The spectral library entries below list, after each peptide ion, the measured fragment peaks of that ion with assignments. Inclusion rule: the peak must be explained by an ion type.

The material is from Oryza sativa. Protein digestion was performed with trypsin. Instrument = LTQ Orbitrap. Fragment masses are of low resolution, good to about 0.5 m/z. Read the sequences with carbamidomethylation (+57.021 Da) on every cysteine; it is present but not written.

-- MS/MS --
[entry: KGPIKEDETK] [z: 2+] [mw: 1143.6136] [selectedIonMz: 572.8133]
# mass,RelativeIntensity [%],annotation
230.22,5,y2-H2O
248.28,35,y2
359.29,19,y3-H2O
377.17,10,y3
396.40,5,b4
480.36,10,y8^2
492.40,9,y4
507.48,4,b5-NH3
508.97,89,y9^2
524.41,4,b5
564.08,100,precursor-H2O^2
621.28,8,y5
635.51,5,b6-H2O
749.41,13,y6
768.39,34,b7
769.50,20,b7 iso1
879.54,5,b8-H2O
897.48,59,b8
898.54,20,b8 iso1
959.37,11,y8
960.31,7,y8 iso1
980.60,6,b9-H2O
981.66,4,b9-H2O iso1
998.51,26,b9
1016.57,28,y9
1017.49,22,y9 iso1
Match confidence: 0.99

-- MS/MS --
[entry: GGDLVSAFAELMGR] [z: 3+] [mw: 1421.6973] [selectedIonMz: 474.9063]
# mass,RelativeIntensity [%],annotation
232.14,74,y2
338.60,22,y6^2
363.21,85,y3
412.19,35,y7^2
442.17,100,b5
447.84,40,y8^2
465.47,42,b10-H2O^2
491.24,79,y9^2
540.79,24,y10^2
596.11,33,b12^2
600.26,22,b7
605.54,34,y5
Match confidence: 0.99